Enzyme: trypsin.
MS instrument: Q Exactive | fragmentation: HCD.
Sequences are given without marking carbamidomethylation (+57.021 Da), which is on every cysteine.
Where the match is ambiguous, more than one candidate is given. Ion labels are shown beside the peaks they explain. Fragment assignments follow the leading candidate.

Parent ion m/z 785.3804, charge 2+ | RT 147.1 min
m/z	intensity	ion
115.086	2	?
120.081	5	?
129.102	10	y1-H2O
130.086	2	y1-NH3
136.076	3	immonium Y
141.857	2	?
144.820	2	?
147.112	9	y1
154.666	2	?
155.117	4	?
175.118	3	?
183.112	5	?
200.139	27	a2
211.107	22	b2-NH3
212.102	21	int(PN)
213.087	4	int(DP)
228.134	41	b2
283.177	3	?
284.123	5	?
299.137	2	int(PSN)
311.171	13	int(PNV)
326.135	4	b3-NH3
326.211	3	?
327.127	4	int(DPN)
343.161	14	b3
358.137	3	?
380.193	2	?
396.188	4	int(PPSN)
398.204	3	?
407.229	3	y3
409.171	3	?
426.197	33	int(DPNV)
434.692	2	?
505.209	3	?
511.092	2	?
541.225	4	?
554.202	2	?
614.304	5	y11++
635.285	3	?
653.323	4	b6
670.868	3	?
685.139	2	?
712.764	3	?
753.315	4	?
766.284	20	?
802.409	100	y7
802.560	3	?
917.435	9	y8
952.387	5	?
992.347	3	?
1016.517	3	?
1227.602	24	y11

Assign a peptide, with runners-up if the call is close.
- NLDPNVDPPSNPYK: 99%

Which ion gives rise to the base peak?
m/z 802.409 represents y7, namely the last 7 residues (PPSNPYK), charge 1+.

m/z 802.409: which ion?
Identity of m/z 802.409: y7 - the last 7 residues (PPSNPYK), charge 1+.